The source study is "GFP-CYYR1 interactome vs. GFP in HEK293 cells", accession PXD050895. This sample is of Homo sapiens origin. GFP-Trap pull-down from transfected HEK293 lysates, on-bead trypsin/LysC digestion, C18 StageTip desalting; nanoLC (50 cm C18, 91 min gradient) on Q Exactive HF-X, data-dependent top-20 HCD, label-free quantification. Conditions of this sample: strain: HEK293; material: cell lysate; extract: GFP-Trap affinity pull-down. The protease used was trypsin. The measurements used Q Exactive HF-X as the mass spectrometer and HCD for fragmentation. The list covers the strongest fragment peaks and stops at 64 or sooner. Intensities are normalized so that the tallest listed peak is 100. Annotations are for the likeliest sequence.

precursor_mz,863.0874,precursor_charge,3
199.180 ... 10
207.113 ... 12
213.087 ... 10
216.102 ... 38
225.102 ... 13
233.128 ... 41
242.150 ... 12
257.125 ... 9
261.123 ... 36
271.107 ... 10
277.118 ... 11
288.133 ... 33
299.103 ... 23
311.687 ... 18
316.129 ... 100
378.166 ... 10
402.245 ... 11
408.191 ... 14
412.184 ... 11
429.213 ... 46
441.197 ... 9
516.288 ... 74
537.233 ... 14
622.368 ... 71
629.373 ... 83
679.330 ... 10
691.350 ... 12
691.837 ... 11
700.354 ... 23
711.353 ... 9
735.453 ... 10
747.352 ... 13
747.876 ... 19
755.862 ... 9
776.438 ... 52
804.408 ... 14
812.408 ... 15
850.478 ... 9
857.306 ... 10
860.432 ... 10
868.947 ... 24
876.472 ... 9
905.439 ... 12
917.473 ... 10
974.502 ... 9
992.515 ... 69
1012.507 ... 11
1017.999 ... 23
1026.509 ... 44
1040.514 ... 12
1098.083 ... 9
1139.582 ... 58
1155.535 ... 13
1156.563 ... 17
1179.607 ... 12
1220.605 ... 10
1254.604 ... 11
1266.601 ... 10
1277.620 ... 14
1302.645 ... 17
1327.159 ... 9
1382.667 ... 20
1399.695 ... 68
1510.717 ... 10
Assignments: y6++ at 311.687; b3 at 378.166; y6 at 622.368; y7 at 735.453; y8 at 850.478; y17++ at 905.439; y12 at 1266.601
Ranking:
* YVDLTVSFAPDIDGDEDLPGPPVR (high)
Calculated mass: 2586.2490 Da | Intensity explained: 10% | Bonds covered: 6 of 23 | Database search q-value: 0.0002 | Protein match: Ubiquitin-like modifier-activating enzyme 6 (UBA6, A0AVT1) | Species: Homo sapiens | Precursor neutral mass: 2586.240 Da